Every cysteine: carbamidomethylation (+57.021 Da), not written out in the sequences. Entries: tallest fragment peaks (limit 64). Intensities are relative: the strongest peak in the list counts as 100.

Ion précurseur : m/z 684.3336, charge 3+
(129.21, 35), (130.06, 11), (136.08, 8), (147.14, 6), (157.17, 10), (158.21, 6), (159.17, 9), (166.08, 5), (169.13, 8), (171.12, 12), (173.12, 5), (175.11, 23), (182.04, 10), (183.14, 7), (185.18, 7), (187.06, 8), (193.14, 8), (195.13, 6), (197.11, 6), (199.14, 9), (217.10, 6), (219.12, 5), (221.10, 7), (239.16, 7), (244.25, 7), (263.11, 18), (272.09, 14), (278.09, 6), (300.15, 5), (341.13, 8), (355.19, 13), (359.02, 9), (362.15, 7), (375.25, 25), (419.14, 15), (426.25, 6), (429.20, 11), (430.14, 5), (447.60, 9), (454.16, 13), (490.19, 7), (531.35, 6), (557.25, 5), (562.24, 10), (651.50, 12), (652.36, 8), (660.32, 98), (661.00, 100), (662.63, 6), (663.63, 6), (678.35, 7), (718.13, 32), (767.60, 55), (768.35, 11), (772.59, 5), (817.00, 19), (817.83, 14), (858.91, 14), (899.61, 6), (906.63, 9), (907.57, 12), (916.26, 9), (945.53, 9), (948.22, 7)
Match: GVDM[+15.9949]VVDPVGGDRFTDSLR
P(correct): 99%
Could also be: none found
Monoisotopic mass: 2049.9790 Da
Precursor error: +0.0 ppm
Share of listed intensity explained: 40%
Source protein: NADPH quinone oxidoreductase FadB4 (fadB4, I7FI49)
Species: Mycolicibacterium smegmatis
Precursor neutral mass: 2049.979 Da
Fragment matches: 175.11 y1 | 375.25 y3 | 562.24 y10 2+ | 660.32 y12 2+ | 718.13 y13 2+ | 767.60 y14 2+ | 817.00 y15 2+ | 157.17 b2 | 272.09 b3 | 419.14 b4 | 651.50 y12-H2O 2+ | 129.21 a2

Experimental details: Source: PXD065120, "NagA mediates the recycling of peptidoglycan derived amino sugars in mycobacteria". Species of origin: Mycolicibacterium smegmatis. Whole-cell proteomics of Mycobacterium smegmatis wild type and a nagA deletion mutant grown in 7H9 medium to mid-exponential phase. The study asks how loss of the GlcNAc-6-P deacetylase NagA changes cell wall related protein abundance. Sample details: material: whole cells; medium: Middlebrook 7H9; time: mid-exponential phase (OD600 0.8); genotype: wild type. Proteins were cut into peptides with trypsin. MS instrument: Orbitrap Fusion. Fragments were measured at unit resolution, so match them within 0.5 m/z.